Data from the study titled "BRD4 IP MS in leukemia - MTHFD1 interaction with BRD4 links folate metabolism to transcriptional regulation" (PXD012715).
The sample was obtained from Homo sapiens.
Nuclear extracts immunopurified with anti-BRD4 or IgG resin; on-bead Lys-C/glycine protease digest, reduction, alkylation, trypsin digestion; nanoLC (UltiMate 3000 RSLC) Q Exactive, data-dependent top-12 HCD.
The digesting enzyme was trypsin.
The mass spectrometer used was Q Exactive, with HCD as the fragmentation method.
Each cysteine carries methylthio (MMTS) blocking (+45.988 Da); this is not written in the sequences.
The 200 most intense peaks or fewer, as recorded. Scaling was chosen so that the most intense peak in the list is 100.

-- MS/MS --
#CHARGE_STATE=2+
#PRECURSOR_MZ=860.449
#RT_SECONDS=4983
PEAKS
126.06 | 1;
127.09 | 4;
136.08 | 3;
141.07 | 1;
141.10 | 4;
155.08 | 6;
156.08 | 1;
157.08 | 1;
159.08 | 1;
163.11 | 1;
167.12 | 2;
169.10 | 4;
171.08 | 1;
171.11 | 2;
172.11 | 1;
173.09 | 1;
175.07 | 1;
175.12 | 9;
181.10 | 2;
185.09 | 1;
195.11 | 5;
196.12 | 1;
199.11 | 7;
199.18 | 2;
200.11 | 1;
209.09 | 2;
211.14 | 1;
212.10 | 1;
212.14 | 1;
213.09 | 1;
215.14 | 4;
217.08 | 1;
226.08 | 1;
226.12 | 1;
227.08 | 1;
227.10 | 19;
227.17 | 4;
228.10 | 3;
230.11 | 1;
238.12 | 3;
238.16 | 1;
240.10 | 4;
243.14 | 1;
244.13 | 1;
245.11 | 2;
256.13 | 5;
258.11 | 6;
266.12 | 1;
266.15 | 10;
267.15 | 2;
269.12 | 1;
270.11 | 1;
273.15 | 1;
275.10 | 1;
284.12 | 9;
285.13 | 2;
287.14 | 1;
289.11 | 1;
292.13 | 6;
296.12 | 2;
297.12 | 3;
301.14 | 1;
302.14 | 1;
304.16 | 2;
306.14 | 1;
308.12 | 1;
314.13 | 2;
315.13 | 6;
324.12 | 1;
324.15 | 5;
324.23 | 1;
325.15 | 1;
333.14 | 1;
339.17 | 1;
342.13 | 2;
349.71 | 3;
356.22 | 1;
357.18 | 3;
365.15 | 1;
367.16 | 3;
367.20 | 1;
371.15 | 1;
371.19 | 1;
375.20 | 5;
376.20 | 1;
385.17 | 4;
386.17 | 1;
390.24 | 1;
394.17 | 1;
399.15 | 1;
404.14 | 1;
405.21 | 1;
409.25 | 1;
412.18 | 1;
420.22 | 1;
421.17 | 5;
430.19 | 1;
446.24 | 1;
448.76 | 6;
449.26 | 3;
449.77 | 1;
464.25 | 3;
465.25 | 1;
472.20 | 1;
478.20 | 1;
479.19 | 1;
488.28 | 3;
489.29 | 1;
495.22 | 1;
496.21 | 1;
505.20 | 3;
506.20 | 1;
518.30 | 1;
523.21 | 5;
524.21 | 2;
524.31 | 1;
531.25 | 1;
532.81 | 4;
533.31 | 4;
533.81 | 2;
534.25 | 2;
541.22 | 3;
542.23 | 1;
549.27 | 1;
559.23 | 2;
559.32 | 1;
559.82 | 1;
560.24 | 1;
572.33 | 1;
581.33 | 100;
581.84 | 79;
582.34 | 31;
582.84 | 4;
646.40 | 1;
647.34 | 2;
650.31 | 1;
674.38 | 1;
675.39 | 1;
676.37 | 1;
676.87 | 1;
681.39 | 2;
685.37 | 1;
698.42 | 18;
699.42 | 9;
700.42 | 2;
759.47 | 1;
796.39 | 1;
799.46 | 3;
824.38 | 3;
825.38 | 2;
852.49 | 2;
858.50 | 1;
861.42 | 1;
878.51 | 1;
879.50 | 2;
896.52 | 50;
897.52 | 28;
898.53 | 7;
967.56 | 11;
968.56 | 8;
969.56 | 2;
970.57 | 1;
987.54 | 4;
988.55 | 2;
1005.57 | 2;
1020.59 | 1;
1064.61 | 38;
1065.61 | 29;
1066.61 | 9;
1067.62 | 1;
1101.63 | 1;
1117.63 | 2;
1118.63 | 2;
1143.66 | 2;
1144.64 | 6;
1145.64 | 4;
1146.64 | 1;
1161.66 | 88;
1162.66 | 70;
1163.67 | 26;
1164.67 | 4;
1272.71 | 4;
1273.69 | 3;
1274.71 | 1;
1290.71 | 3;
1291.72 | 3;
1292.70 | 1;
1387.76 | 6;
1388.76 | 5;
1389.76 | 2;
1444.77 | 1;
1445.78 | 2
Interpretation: SSTGPEPPAPTPLLAER (very strong)
Mods: none; Chemical formula: C75H122N20O26; Theoretical neutral mass: 1718.8839 Da; Share of listed intensity explained: 87%; Bond coverage: 14 of 16; From protein: Serine/arginine repetitive matrix protein 2 (SRRM2, Q9UQ35); Residues: 357-373; Organism: Homo sapiens; Stretches of unproven order: P12-L13
Labelled peaks: y1+ = 175.12; y2+ = 304.16; y3+ = 375.20; y4+ = 488.28; y6+ = 698.42; y7+ = 799.46; y8+ = 896.52; y8++ = 448.76; y9+ = 967.56; y10+ = 1064.61; y10++ = 532.81; y11+ = 1161.66; y11++ = 581.33; y12+ = 1290.71; y13+ = 1387.76; y14+ = 1444.77; b2+ = 175.07; b4+ = 333.14; b5+ = 430.19; b6+ = 559.23; b9+ = 824.38; y2-NH3+ = 287.14; y6-NH3+ = 681.39; y8-H2O+ = 878.51; y11-H2O+ = 1143.66; y11-NH3+ = 1144.64; y11-H2O++ = 572.33; b3-H2O+ = 258.11; b4-H2O+ = 315.13; b5-H2O+ = 412.18; b6-H2O+ = 541.22; a9+ = 796.39; int GP-CO = 127.09; int TG-H2O = 141.07; int PA-CO = 141.10; int GP = 155.08; int TG = 159.08; int PP-CO = 167.12; int PA = 169.10; int PT-CO = 171.11; int PT-H2O = 181.10; int PP = 195.11; int PT = 199.11; int LL-CO = 199.18; int PE-H2O = 209.09; int PL = 211.14; int PE = 227.10; int LL = 227.17; int TGP-H2O = 238.12; int TGP = 256.13; int PPA = 266.15; int GPE = 284.12; int PEP-H2O = 306.14; int PEP = 324.15; int PLL = 324.23; int PAPT = 367.20; int TGPE = 385.17; int PTPL = 409.25; int PPAPT = 464.25; int PLLAE = 524.31; int GP isotope = 156.08; int PP isotope = 196.12; int PT isotope = 200.11; int PE isotope = 228.10; int PPA isotope = 267.15; int GPE isotope = 285.13; int PEP isotope = 325.15; y3+ isotope = 376.20; int TGPE isotope = 386.17; y8++ isotope = 449.26; y8++ 2nd isotope = 449.77; int PPAPT isotope = 465.25; y4+ isotope = 489.29; y10++ isotope = 533.31; y10++ 2nd isotope = 533.81; b6-H2O+ isotope = 542.23; b6+ isotope = 560.24; y11++ isotope = 581.84; y11++ 2nd isotope = 582.34; y11++ 3rd isotope = 582.84; y6+ isotope = 699.42; y6+ 2nd isotope = 700.42; b9+ isotope = 825.38; y8+ isotope = 897.52; y8+ 2nd isotope = 898.53; y9+ isotope = 968.56; y9+ 2nd isotope = 969.56; y9+ 3rd isotope = 970.57; y10+ isotope = 1065.61; y10+ 2nd isotope = 1066.61; y10+ 3rd isotope = 1067.62; y11-NH3+ isotope = 1145.64; y11-NH3+ 2nd isotope = 1146.64; y11+ isotope = 1162.66; y11+ 2nd isotope = 1163.67; y11+ 3rd isotope = 1164.67; y12+ isotope = 1291.72; y13+ isotope = 1388.76; y13+ 2nd isotope = 1389.76